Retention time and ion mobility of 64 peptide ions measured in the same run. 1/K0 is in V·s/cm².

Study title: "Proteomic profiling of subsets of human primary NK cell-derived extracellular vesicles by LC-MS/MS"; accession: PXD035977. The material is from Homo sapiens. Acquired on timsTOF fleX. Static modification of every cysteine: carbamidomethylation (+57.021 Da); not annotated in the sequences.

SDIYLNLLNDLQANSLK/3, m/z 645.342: 54.1 min, 1/K0 0.899
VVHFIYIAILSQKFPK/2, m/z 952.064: 40.9 min, 1/K0 1.231
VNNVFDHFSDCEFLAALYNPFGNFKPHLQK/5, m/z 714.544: 53.8 min, 1/K0 0.939
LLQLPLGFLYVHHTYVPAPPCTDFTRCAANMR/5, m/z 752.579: 46.5 min, 1/K0 1.046
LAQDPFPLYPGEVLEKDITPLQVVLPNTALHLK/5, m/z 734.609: 57.4 min, 1/K0 1.048
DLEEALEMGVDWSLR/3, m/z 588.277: 57.4 min, 1/K0 0.893
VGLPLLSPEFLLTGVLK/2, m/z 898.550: 63.6 min, 1/K0 1.170
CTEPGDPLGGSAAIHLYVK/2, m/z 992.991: 30.2 min, 1/K0 1.210
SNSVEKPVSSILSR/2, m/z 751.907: 17.8 min, 1/K0 1.038
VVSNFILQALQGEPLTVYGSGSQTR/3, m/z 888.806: 55.7 min, 1/K0 1.163
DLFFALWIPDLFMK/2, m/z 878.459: 65.6 min, 1/K0 1.151
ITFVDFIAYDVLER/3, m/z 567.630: 59.9 min, 1/K0 0.866
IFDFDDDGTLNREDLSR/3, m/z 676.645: 31.6 min, 1/K0 0.906
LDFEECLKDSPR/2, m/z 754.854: 23.0 min, 1/K0 1.087
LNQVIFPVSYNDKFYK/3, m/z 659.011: 33.1 min, 1/K0 0.885
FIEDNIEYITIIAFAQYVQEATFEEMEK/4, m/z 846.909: 65.5 min, 1/K0 1.040
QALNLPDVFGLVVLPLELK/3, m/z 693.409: 65.3 min, 1/K0 1.003
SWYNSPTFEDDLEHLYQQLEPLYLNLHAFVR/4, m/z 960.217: 63.6 min, 1/K0 1.092
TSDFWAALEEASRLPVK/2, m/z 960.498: 48.1 min, 1/K0 1.247
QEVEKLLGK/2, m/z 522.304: 21.1 min, 1/K0 0.872
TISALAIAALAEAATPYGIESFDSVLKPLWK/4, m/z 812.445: 65.2 min, 1/K0 1.094
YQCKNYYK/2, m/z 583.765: 39.5 min, 1/K0 0.894
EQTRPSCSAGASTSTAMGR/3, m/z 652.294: 8.7 min, 1/K0 0.946
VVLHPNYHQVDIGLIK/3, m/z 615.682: 25.5 min, 1/K0 0.968
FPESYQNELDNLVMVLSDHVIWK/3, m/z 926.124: 61.2 min, 1/K0 1.128
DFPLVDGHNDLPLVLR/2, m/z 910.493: 47.4 min, 1/K0 1.152
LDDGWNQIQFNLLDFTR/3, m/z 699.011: 57.6 min, 1/K0 0.938
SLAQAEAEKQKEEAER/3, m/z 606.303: 8.4 min, 1/K0 0.893
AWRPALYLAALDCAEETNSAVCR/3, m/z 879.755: 41.1 min, 1/K0 1.003
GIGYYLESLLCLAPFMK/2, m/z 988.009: 64.6 min, 1/K0 1.190
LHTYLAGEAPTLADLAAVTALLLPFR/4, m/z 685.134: 65.2 min, 1/K0 0.993
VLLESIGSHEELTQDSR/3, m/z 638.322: 24.0 min, 1/K0 0.913
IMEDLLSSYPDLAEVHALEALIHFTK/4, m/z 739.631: 59.4 min, 1/K0 0.982
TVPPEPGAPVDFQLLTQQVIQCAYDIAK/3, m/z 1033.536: 63.4 min, 1/K0 1.224
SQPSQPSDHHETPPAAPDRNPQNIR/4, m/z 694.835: 9.4 min, 1/K0 0.975
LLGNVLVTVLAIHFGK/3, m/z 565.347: 56.0 min, 1/K0 0.904
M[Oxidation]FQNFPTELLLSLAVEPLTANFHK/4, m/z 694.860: 62.7 min, 1/K0 0.934
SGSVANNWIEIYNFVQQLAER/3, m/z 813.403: 63.1 min, 1/K0 1.014
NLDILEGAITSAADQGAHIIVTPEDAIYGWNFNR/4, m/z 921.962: 60.1 min, 1/K0 1.140
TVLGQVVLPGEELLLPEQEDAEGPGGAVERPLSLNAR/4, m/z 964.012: 52.9 min, 1/K0 1.198
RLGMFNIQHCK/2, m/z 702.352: 12.7 min, 1/K0 1.011
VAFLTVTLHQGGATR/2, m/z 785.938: 25.7 min, 1/K0 1.100
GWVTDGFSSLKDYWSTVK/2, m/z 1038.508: 46.6 min, 1/K0 1.248
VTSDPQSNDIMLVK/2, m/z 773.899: 23.0 min, 1/K0 1.054
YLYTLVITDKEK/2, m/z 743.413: 26.0 min, 1/K0 1.095
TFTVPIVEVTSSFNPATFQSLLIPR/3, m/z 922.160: 63.8 min, 1/K0 1.135
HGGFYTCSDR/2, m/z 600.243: 8.2 min, 1/K0 0.901
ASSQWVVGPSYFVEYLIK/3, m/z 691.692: 58.3 min, 1/K0 0.920
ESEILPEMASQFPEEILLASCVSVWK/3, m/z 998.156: 62.7 min, 1/K0 1.160
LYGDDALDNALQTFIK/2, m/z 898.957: 53.9 min, 1/K0 1.152
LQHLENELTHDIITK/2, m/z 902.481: 22.4 min, 1/K0 1.113
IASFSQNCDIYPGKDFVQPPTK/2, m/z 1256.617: 29.4 min, 1/K0 1.274
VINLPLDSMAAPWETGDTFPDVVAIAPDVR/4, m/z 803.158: 60.6 min, 1/K0 1.083
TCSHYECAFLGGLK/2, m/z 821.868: 23.0 min, 1/K0 1.086
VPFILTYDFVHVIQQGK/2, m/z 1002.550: 50.9 min, 1/K0 1.276
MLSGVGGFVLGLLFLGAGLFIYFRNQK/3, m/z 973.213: 65.8 min, 1/K0 1.251
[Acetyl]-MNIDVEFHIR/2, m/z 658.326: 40.4 min, 1/K0 0.989
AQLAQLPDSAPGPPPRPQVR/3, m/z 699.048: 22.7 min, 1/K0 0.917
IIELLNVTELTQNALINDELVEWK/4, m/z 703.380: 62.2 min, 1/K0 0.975
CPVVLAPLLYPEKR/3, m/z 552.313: 33.3 min, 1/K0 0.905
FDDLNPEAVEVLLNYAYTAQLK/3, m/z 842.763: 60.8 min, 1/K0 1.125
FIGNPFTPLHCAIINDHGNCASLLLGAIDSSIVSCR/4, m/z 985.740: 55.3 min, 1/K0 1.212
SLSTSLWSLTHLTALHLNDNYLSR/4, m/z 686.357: 50.3 min, 1/K0 0.944
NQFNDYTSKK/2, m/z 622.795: 8.5 min, 1/K0 0.920